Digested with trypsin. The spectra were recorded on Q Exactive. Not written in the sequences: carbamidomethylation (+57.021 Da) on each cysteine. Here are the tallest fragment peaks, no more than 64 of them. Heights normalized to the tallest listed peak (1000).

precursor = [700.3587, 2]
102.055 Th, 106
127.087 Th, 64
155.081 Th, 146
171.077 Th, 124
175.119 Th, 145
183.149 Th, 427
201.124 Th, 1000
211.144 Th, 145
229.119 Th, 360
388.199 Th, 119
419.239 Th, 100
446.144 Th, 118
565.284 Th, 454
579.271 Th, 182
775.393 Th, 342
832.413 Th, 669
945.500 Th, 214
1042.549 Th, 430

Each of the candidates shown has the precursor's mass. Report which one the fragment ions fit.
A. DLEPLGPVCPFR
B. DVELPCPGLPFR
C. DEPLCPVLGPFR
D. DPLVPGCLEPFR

A.

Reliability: secure, 99%
Fragment matches: 102.055 (Imm-E); 127.087 (int. GP-CO); 155.081 (int. GP); 175.119 (y1); 183.149 (int. PL-CO); 201.124 (a2); 211.144 (int. PL); 229.119 (b2); 388.199 (y6^2+); 419.239 (y3); 579.271 (y4); 775.393 (y6); 832.413 (y7); 945.500 (y8); 1042.549 (y9)